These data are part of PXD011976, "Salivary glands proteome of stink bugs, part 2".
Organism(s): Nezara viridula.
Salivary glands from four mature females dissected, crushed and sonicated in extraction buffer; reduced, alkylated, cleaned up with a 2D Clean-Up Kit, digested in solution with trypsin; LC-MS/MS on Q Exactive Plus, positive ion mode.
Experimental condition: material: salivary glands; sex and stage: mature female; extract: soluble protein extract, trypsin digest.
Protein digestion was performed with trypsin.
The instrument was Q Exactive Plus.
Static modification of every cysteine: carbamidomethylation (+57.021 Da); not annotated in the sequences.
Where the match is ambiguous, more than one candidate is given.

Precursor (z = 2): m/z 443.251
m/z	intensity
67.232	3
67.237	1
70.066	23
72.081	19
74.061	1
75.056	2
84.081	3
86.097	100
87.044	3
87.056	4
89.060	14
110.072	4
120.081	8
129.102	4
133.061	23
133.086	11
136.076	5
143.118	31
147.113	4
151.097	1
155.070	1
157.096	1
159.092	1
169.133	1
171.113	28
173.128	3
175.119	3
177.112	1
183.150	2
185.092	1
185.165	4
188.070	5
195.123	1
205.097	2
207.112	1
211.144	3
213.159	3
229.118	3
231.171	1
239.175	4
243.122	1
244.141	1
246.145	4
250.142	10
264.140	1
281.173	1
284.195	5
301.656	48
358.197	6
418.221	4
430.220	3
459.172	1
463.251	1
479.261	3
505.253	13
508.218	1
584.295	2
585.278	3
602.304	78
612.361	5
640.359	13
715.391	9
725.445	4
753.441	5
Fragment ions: immonium P 70.066, immonium L/I 86.097, a2 143.118, internal PS-CO 157.096, immonium W 159.092, b2 171.113, y1 175.119, internal LP-CO 183.150, internal PS 185.092, internal LP 211.144, b3 284.195, y5++ 301.656, y6++ 358.197, y3 418.221, y4 505.253, y5-H2O 584.295, y5-NH3 585.278, y5 602.304, y6 715.391
Candidate: GILPSGWR
Probability: 99%
PTMs: none | Chemical formula: C41H64N12O10 | Intensity explained: 65% | Backbone bonds with an ion: 5 of 7 | Protein's organism: Nezara viridula